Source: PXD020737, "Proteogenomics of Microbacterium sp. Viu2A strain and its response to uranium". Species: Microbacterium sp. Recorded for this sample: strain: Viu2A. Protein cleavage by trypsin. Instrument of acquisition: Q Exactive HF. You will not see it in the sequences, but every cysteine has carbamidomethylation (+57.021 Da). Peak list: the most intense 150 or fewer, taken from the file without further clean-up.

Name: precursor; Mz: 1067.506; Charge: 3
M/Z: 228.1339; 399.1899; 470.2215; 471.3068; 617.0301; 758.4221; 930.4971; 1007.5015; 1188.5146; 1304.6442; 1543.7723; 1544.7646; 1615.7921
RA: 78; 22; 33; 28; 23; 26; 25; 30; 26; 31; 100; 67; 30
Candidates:
1. NLSETQNDQSAPTAEAPAASAESATESAPARK (confidence 60%)
Neutral mass: 3199.496 Da
Labelled peaks: 228.1339 (b(2)), 399.1899 (internal PTAE), 470.2215 (internal PTAEA), 471.3068 (y(4)), 758.4221 (y(7)), 930.4971 (y(9)), 1188.5146 (b(11)), 1304.6442 (y(13)), 1543.7723 (y(16)), 1544.7646 (y(16)+i)